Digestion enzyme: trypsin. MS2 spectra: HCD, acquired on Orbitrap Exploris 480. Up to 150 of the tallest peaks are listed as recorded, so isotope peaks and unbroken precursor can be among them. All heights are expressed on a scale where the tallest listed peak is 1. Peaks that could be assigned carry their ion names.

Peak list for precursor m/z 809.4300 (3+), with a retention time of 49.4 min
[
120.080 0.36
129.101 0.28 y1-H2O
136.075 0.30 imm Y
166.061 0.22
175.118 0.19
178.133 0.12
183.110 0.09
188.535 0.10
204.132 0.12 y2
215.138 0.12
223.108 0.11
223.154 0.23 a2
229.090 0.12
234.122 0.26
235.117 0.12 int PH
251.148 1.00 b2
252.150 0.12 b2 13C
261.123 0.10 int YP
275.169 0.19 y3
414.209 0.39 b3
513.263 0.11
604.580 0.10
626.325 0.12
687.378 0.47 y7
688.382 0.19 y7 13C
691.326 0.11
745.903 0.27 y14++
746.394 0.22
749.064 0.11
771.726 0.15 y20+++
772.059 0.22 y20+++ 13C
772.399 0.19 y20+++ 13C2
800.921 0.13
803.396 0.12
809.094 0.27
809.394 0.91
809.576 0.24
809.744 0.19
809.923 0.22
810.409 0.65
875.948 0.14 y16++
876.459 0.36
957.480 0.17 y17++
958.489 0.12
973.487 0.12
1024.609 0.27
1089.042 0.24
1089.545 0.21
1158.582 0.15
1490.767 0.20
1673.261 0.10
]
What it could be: {"LHYVYPYPHVDELIPLMAAGK": 0.90}
Mods: none
Theoretical neutral mass: 2425.2504 Da
Error: +7.3 ppm
Bonds covered: 9 of 20
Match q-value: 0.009